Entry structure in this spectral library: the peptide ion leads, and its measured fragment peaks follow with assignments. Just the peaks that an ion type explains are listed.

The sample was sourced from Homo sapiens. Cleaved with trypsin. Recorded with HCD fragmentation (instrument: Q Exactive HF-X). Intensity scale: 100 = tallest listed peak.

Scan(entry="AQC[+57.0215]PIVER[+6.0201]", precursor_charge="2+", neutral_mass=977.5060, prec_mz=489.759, ions={
    200.103: (33, "b2"),
    360.135: (10, "b3"),
    371.173: (7, "internal-C[+57.0215]PI"),
    381.209: (6, "y6-H2O++"),
    409.254: (8, "y3"),
    445.236: (6, "y7-H2O++"),
    522.338: (10, "y4"),
    619.387: (100, "y5"),
    762.396: (6, "y6-NH3"),
    779.419: (84, "y6"),
    890.455: (11, "y7-NH3")
})
Posterior probability: 0.98

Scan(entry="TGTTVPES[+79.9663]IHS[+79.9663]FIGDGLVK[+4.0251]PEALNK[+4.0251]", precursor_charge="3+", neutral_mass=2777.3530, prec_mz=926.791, ions={
    201.124: (13, "internal-TV"),
    242.114: (24, "b3-H2O"),
    260.124: (19, "b3"),
    265.181: (14, "y2"),
    314.172: (14, "internal-EAL"),
    343.161: (80, "b4-H2O"),
    361.172: (17, "b4"),
    432.245: (19, "a5"),
    442.230: (79, "b5-H2O"),
    449.304: (13, "y4"),
    460.242: (14, "b5"),
    538.852: (14, "y10++"),
    624.877: (13, "y12++"),
    675.398: (69, "y6"),
    807.527: (24, "y7"),
    857.986: (17, "y16-H3PO4++"),
    906.583: (11, "y8"),
    998.030: (9, "y18-H3PO4++"),
    1076.707: (33, "y10"),
    1111.085: (100, "y20-H3PO4++"),
    1160.077: (28, "y20++"),
    1248.740: (29, "y12")
})
Posterior probability: 0.99

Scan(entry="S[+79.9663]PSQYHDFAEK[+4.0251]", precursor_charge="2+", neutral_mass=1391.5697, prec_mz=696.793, ions={
    254.113: (43, "b3-H3PO4"),
    262.170: (16, "y2-H2O"),
    265.058: (6, "b2"),
    280.180: (10, "y2"),
    351.213: (8, "y3"),
    498.286: (16, "y4"),
    508.221: (7, "b9-H3PO4++"),
    512.743: (14, "y8-NH3++"),
    555.764: (16, "y9-H2O++"),
    564.760: (9, "y9++"),
    613.296: (29, "y10++"),
    647.803: (100, "prec-H3PO4++"),
    750.369: (15, "y6"),
    797.317: (13, "b7-H3PO4"),
    913.429: (19, "y7"),
    944.383: (9, "b8-H3PO4"),
    1015.433: (11, "b9-H3PO4"),
    1023.472: (7, "y8-H2O"),
    1024.472: (13, "y8-NH3"),
    1041.492: (18, "y8"),
    1128.512: (7, "y9"),
    1144.470: (17, "b10-H3PO4")
})
Posterior probability: 0.98

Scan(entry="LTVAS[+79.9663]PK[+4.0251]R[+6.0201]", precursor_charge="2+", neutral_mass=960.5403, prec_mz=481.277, ions={
    215.140: (43, "b2"),
    230.182: (8, "internal-PK[+4.0251]"),
    240.169: (8, "y4-H3PO4++"),
    275.688: (20, "y5-H3PO4++"),
    296.196: (24, "b3-H2O"),
    325.223: (55, "y6-H3PO4++"),
    374.214: (14, "y6++"),
    375.746: (34, "y7-H3PO4++"),
    410.313: (26, "y3"),
    424.731: (31, "y7++"),
    432.293: (40, "prec-H3PO4++"),
    479.335: (17, "y4-H3PO4"),
    550.372: (100, "y5-H3PO4"),
    648.342: (17, "y5"),
    649.440: (95, "y6-H3PO4"),
    747.428: (12, "y6"),
    750.482: (34, "y7-H3PO4"),
    848.468: (15, "y7")
})
Posterior probability: 0.99

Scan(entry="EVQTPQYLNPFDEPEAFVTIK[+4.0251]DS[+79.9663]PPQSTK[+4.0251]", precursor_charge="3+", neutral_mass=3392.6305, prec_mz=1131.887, ions={
    201.124: (15, "a2"),
    211.108: (15, "b2-H2O"),
    212.104: (12, "internal-NP"),
    226.119: (32, "internal-PQ"),
    228.135: (7, "internal-VQ"),
    230.114: (16, "internal-QT"),
    339.167: (32, "b3-H2O"),
    357.177: (34, "b3"),
    360.155: (8, "internal-PFD"),
    389.182: (28, "internal-PQY"),
    440.214: (23, "b4-H2O"),
    458.224: (19, "b4"),
    489.200: (9, "internal-PFDE"),
    502.267: (15, "internal-PQYL"),
    616.309: (29, "internal-PQYLN"),
    661.382: (100, "y6"),
    730.404: (8, "y7-H3PO4"),
    828.385: (27, "y7"),
    845.435: (8, "y8-H3PO4"),
    846.410: (6, "b7"),
    867.977: (6, "y16-H3PO4++"),
    916.966: (11, "y16++"),
    941.469: (7, "b8-H2O"),
    943.408: (10, "y8"),
    972.483: (7, "y17-H2O++"),
    977.542: (7, "y9-H3PO4"),
    981.498: (6, "y17++"),
    1073.522: (7, "b9"),
    1075.526: (22, "y9"),
    1112.077: (34, "y20-H3PO4++"),
    1152.056: (8, "y20-H2O++"),
    1161.068: (52, "y20++"),
    1169.108: (14, "y21-H3PO4++"),
    1188.612: (8, "y10"),
    1191.692: (8, "y11-H3PO4"),
    1218.096: (22, "y21++"),
    1274.628: (13, "y22++"),
    1289.664: (19, "y11"),
    1356.177: (10, "y23++"),
    1388.720: (11, "y12"),
    1419.727: (27, "y25-H3PO4++"),
    1468.715: (28, "y25++"),
    1535.808: (7, "y13"),
    1606.826: (7, "y14"),
    1734.958: (10, "y16-H3PO4"),
    1832.946: (15, "y16"),
    1864.013: (7, "y17-H3PO4"),
    2223.132: (6, "y20-H3PO4")
})
Posterior probability: 0.98